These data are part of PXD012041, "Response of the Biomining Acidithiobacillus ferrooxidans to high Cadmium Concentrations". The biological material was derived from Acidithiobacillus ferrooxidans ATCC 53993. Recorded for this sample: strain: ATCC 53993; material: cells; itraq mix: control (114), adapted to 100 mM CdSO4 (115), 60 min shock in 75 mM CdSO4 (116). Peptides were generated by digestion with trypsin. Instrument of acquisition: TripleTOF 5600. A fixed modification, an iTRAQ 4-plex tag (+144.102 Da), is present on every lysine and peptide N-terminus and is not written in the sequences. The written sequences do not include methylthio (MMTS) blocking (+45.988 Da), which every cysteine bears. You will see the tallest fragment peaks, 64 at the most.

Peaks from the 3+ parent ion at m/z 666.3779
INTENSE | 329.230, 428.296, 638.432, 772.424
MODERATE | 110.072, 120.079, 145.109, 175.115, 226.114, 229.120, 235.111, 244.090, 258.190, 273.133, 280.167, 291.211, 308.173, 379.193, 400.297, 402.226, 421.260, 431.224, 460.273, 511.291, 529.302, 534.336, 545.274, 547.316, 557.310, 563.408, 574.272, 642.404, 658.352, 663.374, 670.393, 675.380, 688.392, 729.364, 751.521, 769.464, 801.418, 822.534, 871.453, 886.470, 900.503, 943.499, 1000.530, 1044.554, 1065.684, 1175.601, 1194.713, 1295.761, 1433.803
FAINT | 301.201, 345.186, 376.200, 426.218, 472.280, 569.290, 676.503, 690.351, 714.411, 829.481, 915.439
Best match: LAVPLLAMTGNPQSTLAR - 0.99
Elemental formula: C85[13C]3H153N24[15N]O25S | Calculated monoisotopic mass: 1996.1261 Da | Error: -7.1 ppm | Explained intensity: 44% | Backbone bonds with an ion: 12 of 17 | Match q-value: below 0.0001 | Protein: KpsF/GutQ family sugar-phosphate isomerase (DN052_11400, A0A2W1K330) | Stretches of unproven order: P4-L5, S14-R18
Labelled peaks:
547.316 y5
675.380 y6
772.424 y7
886.470 y8
943.499 y9
1044.554 y10
1175.601 y11
258.190 b1
329.230 b2
428.296 b3
638.432 b5
751.521 b6
529.302 y5-H2O
658.352 y6-NH3
1433.803 b13-NH3
400.297 a3
145.109 intact tag